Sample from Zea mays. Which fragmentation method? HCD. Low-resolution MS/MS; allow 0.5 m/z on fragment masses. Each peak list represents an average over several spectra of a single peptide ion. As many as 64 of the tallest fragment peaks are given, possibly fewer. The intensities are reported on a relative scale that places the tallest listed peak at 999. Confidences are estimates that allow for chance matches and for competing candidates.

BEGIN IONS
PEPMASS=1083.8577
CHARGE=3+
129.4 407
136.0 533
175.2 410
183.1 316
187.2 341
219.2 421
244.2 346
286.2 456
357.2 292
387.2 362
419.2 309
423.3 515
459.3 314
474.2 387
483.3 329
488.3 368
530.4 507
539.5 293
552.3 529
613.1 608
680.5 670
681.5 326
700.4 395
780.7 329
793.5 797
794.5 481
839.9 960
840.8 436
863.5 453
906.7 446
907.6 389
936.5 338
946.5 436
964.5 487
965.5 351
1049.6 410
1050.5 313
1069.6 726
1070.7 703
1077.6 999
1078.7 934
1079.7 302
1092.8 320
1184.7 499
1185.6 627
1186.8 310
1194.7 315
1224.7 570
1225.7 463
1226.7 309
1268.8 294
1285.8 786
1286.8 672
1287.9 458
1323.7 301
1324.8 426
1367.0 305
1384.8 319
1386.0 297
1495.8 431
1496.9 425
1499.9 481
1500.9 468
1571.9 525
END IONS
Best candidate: RDDTPDYTIFVGDLAADVTDYLLQETFR
Chance of being right: 99%
Next best: none close
Chemical formula: C145H217N35O50; Matched intensity: 56%; Bond coverage: 20 of 27; Order taken from the database: R1-D3, P5-D6, G12-D13, L14-A16, T26-F27
Peak annotations: y1 = 175.2; y3 = 423.3; y4 = 552.3; y5 = 680.5; y6 = 793.5; y7 = 906.7; y8 = 1069.6; y9 = 1184.7; y10 = 1285.8; y11 = 1384.8; y12 = 1499.9; b3 = 387.2; b4 = 488.3; b6 = 700.4; b7 = 863.5; b8 = 964.5; b9 = 1077.6; b9^2 = 539.5; b10 = 1224.7; b10^2 = 613.1; b11 = 1323.7; b13 = 1495.8; y10-NH3 = 1268.8; b8-H2O = 946.5; a2 = 244.2; immonium Y = 136.0; y5+i = 681.5; y6+i = 794.5; b8+i = 965.5; b10+i = 1225.7; y10+i = 1286.8; y11+i = 1386.0; b13+i = 1496.9; y12+i = 1500.9